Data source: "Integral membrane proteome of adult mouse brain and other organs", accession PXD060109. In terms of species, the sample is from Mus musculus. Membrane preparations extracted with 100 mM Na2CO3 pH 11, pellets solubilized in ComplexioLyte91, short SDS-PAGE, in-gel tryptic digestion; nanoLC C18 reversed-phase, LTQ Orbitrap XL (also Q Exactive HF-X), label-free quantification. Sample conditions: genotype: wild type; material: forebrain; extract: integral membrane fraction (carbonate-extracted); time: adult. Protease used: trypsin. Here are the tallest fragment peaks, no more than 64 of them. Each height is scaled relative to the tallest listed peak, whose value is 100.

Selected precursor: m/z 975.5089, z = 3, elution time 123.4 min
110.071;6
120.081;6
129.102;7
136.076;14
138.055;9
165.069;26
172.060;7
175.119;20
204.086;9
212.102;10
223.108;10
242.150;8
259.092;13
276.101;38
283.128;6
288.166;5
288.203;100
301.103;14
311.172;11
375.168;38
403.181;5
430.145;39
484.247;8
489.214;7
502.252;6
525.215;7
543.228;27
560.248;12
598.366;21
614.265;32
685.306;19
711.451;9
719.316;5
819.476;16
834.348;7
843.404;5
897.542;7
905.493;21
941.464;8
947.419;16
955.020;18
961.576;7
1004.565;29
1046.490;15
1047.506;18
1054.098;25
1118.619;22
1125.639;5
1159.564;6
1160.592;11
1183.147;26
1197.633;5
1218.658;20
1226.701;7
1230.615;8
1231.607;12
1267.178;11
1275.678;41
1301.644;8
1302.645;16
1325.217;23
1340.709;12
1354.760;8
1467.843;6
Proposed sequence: M[Oxidation]QVNAEEVVVGDLVEIKGGDRVPADLR
Confidence: 0.90
Could also be: none
PTMs: oxidation on M1; Chemical formula: C124H210N36O43S; Theoretical neutral mass: 2923.5073 Da; Cleavages seen: 12 of 26; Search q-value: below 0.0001; From protein: Sodium/potassium-transporting ATPase subunit alpha-3 (Atp1a3, Q6PIC6); Residues: 168-194; Protein's organism: Mus musculus; Stretches of unproven order: M1-Q2, G11-D12, L13-D25
Ion assignments:
- y1, 175.119
- b2-CH4SO, 212.102
- int. EE, 259.092
- b2, 276.101
- y2, 288.203
- b3-CH4SO, 311.172
- b3, 375.168
- b4, 489.214
- b5-NH3, 543.228
- b5, 560.248
- y15++, 819.476
- y17++, 905.493
- y18++, 955.020
- y19++, 1004.565
- y20++, 1054.098
- y21++, 1118.619
- y22++, 1183.147
- y23++, 1218.658
- y24-NH3++, 1267.178
- y24++, 1275.678
- y25++, 1325.217